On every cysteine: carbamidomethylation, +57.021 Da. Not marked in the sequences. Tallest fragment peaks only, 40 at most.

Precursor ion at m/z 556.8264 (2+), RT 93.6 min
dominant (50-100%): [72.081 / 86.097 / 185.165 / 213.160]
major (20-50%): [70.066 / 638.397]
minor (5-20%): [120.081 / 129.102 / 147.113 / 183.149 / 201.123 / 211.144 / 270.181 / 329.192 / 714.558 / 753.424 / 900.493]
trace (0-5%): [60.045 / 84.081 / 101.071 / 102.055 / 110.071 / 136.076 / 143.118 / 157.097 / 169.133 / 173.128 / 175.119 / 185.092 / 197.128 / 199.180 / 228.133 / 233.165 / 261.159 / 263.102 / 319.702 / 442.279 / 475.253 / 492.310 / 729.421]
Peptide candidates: {"VLFDPVLGPR": "99%"}
Elemental formula: C53H85N13O13
Precursor mass error: -0.7 ppm
Intensity explained: 82%
Organism: Cryptococcus neoformans
Observed mass: 1111.638 Da
Labelled peaks:
| m/z | ion |
|---|---|
| 86.097 | imm. L/I |
| 185.165 | a2 |
| 72.081 | imm. V |
| 213.160 | b2 |
| 638.397 | y6 |
| 70.066 | imm. P |
| 120.081 | imm. F |
| 270.181 | internal-VLG |
| 900.493 | y8 |
| 753.424 | y7 |
| 329.192 | y3 |
| 175.119 | y1 |
| 169.133 | internal-PV-CO |
| 197.128 | internal-PV |
| 319.702 | y6^2 |
| 263.102 | internal-FD |
| 261.159 | internal-LF |
| 233.165 | internal-LF-CO |
| 442.279 | y4 |
| 475.253 | b4 |

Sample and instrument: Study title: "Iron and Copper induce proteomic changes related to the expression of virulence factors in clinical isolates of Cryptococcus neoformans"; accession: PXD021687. Sample from Cryptococcus neoformans VNI. Experimental condition: strain: clinical isolate 2807 (VNI); material: cytoplasmic protein extract of yeast cells; medium: minimal medium. Proteins were proteolysed with trypsin. The data come from Q Exactive HF.